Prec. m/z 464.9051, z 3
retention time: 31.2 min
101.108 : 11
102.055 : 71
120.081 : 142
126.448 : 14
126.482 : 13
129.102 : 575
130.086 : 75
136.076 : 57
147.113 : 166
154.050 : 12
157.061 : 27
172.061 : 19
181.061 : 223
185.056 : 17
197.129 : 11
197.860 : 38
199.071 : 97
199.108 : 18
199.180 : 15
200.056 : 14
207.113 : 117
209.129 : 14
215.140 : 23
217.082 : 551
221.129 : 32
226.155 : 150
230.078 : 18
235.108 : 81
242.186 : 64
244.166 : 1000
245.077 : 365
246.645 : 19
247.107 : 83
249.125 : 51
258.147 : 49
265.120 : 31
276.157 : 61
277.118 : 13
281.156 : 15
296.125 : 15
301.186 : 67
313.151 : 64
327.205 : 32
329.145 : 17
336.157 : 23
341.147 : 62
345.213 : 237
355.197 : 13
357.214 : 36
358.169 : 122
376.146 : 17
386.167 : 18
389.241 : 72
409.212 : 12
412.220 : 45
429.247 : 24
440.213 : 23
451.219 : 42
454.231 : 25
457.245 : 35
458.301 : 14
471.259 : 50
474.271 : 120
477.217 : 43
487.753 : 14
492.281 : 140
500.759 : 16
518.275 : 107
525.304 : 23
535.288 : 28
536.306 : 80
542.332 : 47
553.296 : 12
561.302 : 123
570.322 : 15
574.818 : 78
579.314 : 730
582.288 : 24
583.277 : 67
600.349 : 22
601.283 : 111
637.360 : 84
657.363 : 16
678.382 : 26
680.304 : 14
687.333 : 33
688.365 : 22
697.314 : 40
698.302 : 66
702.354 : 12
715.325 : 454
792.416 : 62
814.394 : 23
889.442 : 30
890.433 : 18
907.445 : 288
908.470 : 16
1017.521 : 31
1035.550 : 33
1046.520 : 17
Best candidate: DEIKDNVSFTPK
Estimated confidence: very high
Modified residues: none
Molecular formula: C61H97N15O22
Calculated monoisotopic mass: 1391.6933 Da
Error: +0.2 ppm
Bonds covered: 10 of 11
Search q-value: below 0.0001
Protein's organism: Sordaria macrospora
Stretches of unproven order: D1-E2
What each peak is: 244.166 is y2, 579.314 is y5, 129.102 is y1-H2O, 217.082 is a2, 715.325 is b6, 245.077 is b2, 907.445 is y8, 345.213 is y3, 147.113 is y1, 226.155 is y2-H2O, 120.081 is imm(F), 492.281 is y4, 561.302 is y5-H2O, 358.169 is b6++, 474.271 is y4-H2O, 207.113 is internal SF-CO, 601.283 is b5, 518.275 is y9++, 235.108 is internal SF, 574.818 is y10++, 130.086 is y1-NH3, 102.055 is imm(E), 583.277 is b5-H2O, 698.302 is b6-NH3, 242.186 is internal IK, 249.125 is internal FT, 471.259 is internal IKDN, 451.219 is b8++, 697.314 is b6-H2O, 357.214 is internal IKD, 687.333 is a6, 1035.550 is y9, 221.129 is internal FT-CO, 327.205 is y3-H2O, 889.442 is y8-H2O, 678.382 is y6, 454.231 is y8++, 336.157 is internal SFT, 814.394 is b7, 246.645 is y4++, 890.433 is y8-NH3, 230.078 is internal DN, 199.108 is internal TP, 329.145 is internal DNV, 281.156 is y5-H2O++, 101.108 is imm(K)

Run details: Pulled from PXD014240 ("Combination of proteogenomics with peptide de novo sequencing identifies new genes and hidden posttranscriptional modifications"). Origin (species): Sordaria macrospora. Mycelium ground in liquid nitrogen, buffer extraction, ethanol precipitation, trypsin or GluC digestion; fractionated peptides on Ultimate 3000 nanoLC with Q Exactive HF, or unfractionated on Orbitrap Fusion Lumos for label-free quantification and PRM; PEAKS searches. Sample conditions: strain: R19027 (wild type); genotype: wild type; genome: PRJNA391581; material: mycelium; time: 7 days; medium: BMM liquid medium; method: trypsin digestion, pH 8. Digested with trypsin.